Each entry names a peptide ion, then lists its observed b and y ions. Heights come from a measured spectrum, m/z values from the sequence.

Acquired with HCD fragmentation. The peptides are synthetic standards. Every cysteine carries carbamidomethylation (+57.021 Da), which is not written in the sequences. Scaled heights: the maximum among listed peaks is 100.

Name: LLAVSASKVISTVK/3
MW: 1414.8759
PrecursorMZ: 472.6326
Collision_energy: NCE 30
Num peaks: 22
147.113 25 y1
227.175 35 b2
246.181 9 y2
298.213 7 b3
347.229 4 y3
387.758 3 y7++
431.274 5 y8++
434.261 13 y4
435.276 4 b9++
466.792 6 y9++
510.308 43 y10++
547.345 13 y5
559.843 23 y11++
595.361 100 y12++
646.413 16 y6
651.903 30 y13++
774.508 6 y7
861.540 12 y8
869.545 2 b9
932.578 7 y9
1019.610 24 y10
1118.678 2 y11

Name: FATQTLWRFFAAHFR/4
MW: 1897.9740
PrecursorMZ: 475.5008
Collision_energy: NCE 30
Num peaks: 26
175.119 4 y1
219.113 29 b2
265.645 4 y4++
301.164 3 y5++
320.160 2 b3
322.187 8 y2
374.698 1 y6++
413.217 2 y9+++
448.232 1 y7++
450.912 3 y10+++
459.246 11 y3
484.595 11 y11+++
526.283 8 y8++
527.281 9 y12+++
530.283 10 y4
560.963 25 y13+++
576.303 1 b9++
584.642 9 y14+++
601.320 11 y5
619.323 35 y9++
675.865 26 y10++
726.388 100 y11++
748.389 3 y6
790.418 23 y12++
840.942 2 y13++
895.457 2 y7

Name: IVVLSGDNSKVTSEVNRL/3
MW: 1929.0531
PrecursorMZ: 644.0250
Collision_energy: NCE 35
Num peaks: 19
132.102 27 y1
213.160 100 b2
312.228 20 b3
501.314 15 y4
523.304 6 y9++
623.841 12 y11++
630.357 7 y5
709.865 18 y13++
715.380 4 b14++
717.389 21 y6
753.381 52 y14++
809.923 38 y15++
818.437 70 y7
859.458 39 y16++
908.992 7 y17++
917.505 52 y8
1045.600 19 y9
1132.632 8 y10
1246.675 7 y11

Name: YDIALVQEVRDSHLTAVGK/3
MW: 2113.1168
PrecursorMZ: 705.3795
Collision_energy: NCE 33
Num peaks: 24
147.113 11 y1
204.134 31 y2
279.098 88 b2
303.203 21 y3
374.240 18 y4
392.182 38 b3
406.735 2 y8++
463.219 21 b4
475.287 25 y5
576.303 6 b5
588.372 12 y6
591.833 8 y11++
656.354 12 y12++
675.371 31 b6
720.384 35 y13++
769.918 68 y14++
812.462 7 y8
826.460 76 y15++
861.979 100 y16++
918.521 40 y17++
927.489 3 y9
976.034 26 y18++
1311.702 2 y12
1439.760 3 y13

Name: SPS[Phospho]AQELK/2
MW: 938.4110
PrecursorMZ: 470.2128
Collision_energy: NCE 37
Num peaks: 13
147.113 100 y1
185.092 87 b2
259.153 2 y4++
260.197 92 y2
352.090 4 b3
389.239 28 y3
423.128 2 b4
426.697 49 y7++
517.298 22 y4
551.186 12 b5
588.335 42 y5
680.229 6 b6
755.333 19 y6

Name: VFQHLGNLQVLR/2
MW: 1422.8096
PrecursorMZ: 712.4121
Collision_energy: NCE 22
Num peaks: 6
525.314 67 y9++
589.344 33 y10++
625.346 67 b5
799.478 100 y7
912.562 33 y8
1049.621 33 y9

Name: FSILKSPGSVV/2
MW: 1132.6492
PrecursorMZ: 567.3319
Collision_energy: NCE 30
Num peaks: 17
118.086 57 y1
217.155 37 y2
235.108 73 b2
348.192 29 b3
458.261 67 y5
459.258 24 b9++
461.276 18 b4
508.792 5 b10++
545.293 33 y6
589.371 7 b5
673.388 81 y7
676.403 26 b6
786.472 100 y8
830.477 9 b8
917.509 91 b9
986.588 27 y10
1016.578 34 b10

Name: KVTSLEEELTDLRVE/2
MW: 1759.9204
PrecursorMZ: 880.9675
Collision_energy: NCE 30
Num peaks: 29
148.060 1 y1
228.171 17 b2
247.129 2 y2
329.218 13 b3
403.230 12 y3
416.250 5 b4
516.314 100 y4
529.334 18 b5
631.341 13 y5
658.377 15 b6
673.346 1 y11++
732.389 24 y6
757.907 23 b13++
767.386 2 y13++
787.420 11 b7
807.441 20 b14++
816.920 3 y14++
845.473 21 y7
916.462 11 b8
974.515 21 y8
1029.546 9 b9
1103.558 30 y9
1130.594 4 b10
1232.600 38 y10
1245.621 25 b11
1345.685 12 y11
1358.705 2 b12
1432.717 13 y12
1533.764 18 y13

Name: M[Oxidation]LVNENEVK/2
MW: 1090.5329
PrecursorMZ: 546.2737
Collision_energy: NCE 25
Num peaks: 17
147.113 27 y1
246.181 25 y2
261.127 96 b2
360.195 84 b3
375.224 5 y3
416.214 6 y7++
472.756 1 y8++
474.238 5 b4
489.267 15 y4
603.281 4 b5
618.309 13 y5
717.324 1 b6
732.352 92 y6
831.421 100 y7
846.366 6 b7
944.505 11 y8
945.435 1 b8

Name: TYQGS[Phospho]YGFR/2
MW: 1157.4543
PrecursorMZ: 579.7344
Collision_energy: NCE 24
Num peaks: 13
175.119 13 y1
265.118 100 b2
322.187 11 y2
379.209 27 y3
393.177 24 b3
447.679 84 y7++
450.198 3 b4
529.211 43 y8++
542.272 20 y4
709.271 14 y5
766.292 79 y6
894.351 67 y7
1057.414 4 y8

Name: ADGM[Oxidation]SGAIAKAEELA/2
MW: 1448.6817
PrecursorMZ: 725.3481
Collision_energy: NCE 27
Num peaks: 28
187.071 13 b2
203.139 86 y2
244.093 35 b3
332.182 13 y3
391.128 45 b4
461.224 3 y4
478.160 13 b5
495.240 6 b11++
532.261 5 y5
535.182 13 b6
559.761 21 b12++
603.805 6 y12++
606.219 33 b7
624.282 100 b13++
632.316 7 y13++
660.356 44 y6
680.824 47 b14++
719.303 35 b8
731.393 77 y7
790.340 27 b9
844.477 51 y8
915.515 22 y9
918.435 11 b10
972.536 49 y10
989.472 14 b11
1059.568 64 y11
1118.515 29 b12
1247.557 80 b13

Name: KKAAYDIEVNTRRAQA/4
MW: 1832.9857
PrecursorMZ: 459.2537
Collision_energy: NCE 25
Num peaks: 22
129.102 6 b2++
201.122 5 y5+++
281.671 4 b5++
339.184 10 b6++
386.551 8 y10+++
395.727 3 b7++
399.271 2 b4
408.725 5 y7++
445.252 1 y4
458.260 34 y8++
460.248 2 b8++
479.248 3 y12+++
522.781 100 y9++
562.335 2 b5
566.803 2 b10++
569.304 5 y15+++
579.323 48 y10++
582.320 3 b15+++
617.327 2 b11++
636.836 37 y11++
677.362 10 b6
718.368 2 y12++

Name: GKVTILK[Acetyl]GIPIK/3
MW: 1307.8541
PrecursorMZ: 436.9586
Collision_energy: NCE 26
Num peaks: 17
147.113 19 y1
179.128 3 y3++
186.124 9 b2
260.197 7 y2
285.192 7 b3
349.234 24 y6++
357.250 100 y3
386.240 15 b4
405.776 16 y7++
470.334 3 y4
499.324 46 b5
527.355 73 y5
612.408 16 b6
697.461 52 y6
782.513 2 b7
810.545 10 y7
839.535 9 b8

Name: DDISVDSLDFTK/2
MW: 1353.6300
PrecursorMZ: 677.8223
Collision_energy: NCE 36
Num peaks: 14
147.113 24 y1
231.061 85 b2
248.160 44 y2
344.145 22 b3
395.229 66 y3
431.177 55 b4
510.256 53 y4
530.246 8 b5
623.340 18 y5
710.372 46 y6
825.399 76 y7
924.467 43 y8
1011.499 100 y9
1124.583 5 y10